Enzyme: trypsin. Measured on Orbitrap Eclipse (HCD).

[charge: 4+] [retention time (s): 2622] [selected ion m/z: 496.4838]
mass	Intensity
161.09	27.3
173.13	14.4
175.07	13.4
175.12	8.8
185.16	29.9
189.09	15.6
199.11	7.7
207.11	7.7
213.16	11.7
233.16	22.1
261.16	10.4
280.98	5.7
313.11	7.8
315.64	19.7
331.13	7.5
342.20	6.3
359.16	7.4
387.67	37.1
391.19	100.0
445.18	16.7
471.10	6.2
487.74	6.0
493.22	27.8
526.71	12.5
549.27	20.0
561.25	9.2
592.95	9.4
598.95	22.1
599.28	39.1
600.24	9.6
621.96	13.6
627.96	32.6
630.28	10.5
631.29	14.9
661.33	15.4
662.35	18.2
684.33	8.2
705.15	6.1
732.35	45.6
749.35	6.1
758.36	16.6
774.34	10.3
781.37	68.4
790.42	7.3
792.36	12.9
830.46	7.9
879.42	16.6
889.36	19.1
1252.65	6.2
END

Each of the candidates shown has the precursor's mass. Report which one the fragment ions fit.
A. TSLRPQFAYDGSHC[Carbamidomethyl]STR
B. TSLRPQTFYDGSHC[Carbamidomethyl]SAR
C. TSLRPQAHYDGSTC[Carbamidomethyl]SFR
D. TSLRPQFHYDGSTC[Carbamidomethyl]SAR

Candidate B, TSLRPQTFYDGSHC[Carbamidomethyl]SAR. The matched b and y ions number 7 for A, 15 for B, 6 for C and 8 for D.

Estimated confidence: very strong
Assigned peaks: y15(3+) M+1 (599.28) | y7(2+) (387.67) | y16(3+) (627.96) | y4 (493.22) | a2 (161.09) | y15(3+) (598.95) | y5(2+) (315.64) | y8 (889.36) | y8(2+) (445.18) | b2 (189.09) | y9(2+) (526.71) | y5 (630.28) | y10(2+) (600.24) | y14(3+) (561.25) | y1 (175.12) | y6(2+) (359.16) | b6(2+) (342.20)